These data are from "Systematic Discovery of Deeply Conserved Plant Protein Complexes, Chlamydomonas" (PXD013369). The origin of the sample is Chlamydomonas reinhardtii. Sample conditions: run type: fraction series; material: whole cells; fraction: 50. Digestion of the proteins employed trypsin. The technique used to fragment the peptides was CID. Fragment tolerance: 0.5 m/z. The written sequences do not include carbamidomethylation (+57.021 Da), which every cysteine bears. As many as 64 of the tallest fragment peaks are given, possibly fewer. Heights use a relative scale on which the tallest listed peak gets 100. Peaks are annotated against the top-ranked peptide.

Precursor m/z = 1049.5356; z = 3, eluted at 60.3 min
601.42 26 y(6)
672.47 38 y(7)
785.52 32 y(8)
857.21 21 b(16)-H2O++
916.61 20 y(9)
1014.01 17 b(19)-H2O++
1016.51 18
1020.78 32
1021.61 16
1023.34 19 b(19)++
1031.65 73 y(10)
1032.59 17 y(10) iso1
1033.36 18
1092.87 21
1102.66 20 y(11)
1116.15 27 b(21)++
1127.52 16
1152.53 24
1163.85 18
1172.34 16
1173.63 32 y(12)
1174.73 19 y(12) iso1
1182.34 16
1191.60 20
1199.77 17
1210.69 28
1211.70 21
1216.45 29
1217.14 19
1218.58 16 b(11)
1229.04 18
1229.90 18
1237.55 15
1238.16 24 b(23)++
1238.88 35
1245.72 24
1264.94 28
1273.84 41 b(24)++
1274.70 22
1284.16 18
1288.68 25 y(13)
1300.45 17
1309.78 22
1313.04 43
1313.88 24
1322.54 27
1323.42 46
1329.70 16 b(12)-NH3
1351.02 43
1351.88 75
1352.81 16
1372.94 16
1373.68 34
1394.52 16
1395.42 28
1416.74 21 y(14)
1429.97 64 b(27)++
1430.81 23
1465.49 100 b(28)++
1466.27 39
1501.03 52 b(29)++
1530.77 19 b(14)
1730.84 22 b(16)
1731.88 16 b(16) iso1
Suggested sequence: FEIALEEEGAEKIATVQDAADMIAAQIAAK
ID confidence: 99%
Lower-ranked matches: none close
PTMs: none | Calculated monoisotopic mass: 3145.5853 Da | Intensity explained: 44% | Bonds covered: 14 of 29 | From protein: Acyl carrier protein (CHLRE_13g577100v5, Q6UKY5) | Protein positions: 86-115 | Protein's organism: Chlamydomonas reinhardtii | Measured neutral mass: 3145.585 Da | Residues the ladder does not order: F1-E11, K12-A14, T15-V16, A25-I27